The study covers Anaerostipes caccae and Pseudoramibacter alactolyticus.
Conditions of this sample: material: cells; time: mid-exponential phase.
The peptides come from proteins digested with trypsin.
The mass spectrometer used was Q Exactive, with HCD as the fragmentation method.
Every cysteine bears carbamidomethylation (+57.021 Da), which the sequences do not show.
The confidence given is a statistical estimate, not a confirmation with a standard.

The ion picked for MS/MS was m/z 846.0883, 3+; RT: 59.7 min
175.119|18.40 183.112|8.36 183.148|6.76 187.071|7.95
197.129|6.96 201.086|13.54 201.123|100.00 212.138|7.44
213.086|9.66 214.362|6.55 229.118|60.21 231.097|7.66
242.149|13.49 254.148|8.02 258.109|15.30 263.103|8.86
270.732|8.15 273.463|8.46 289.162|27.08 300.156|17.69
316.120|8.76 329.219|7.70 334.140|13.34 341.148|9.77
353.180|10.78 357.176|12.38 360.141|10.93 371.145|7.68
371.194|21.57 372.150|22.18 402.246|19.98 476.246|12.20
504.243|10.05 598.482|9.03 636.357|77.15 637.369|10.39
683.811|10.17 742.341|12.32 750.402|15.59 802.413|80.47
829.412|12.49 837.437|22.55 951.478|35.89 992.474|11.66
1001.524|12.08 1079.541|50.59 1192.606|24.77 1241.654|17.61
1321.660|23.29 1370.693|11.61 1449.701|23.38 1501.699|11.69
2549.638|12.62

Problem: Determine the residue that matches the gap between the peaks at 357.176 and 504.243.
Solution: The gap equals 147.067 and corresponds to phenylalanine (F), which has a residue mass of 147.068.

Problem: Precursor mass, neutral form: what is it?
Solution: The neutral mass is 2535.243 Da, from (m/z − 1.00728) × 3.

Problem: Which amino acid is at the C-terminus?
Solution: R = arginine.

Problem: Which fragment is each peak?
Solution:
636.36 → y5
1079.54 → y9
951.48 → y8
289.16 → y2
1192.61 → y10
1449.70 → y12
1321.66 → y11
837.44 → y7
372.15 → internal NQE
371.19 → internal QEL
402.25 → y3
175.12 → y1
300.16 → internal LAD
750.40 → y6
242.15 → b3
334.14 → internal ADF
357.18 → b4
476.25 → y8 2+
353.18 → internal QEL-H2O
504.24 → b5

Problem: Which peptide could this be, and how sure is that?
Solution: GLADFVNQELQEIQNSNPHINR (very strong)

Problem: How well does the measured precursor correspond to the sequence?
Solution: Taking 846.0895 as the calculated m/z, the error equals -1.4 ppm.

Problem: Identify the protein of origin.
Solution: Cell division protein ZapA (HMP0721_0579, E6MEZ6, Pseudoramibacter alactolyticus), residues 30 to 51.

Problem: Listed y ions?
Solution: y1, y2, y3, y5, y6, y7, y8, y9, y10, y11 and y12.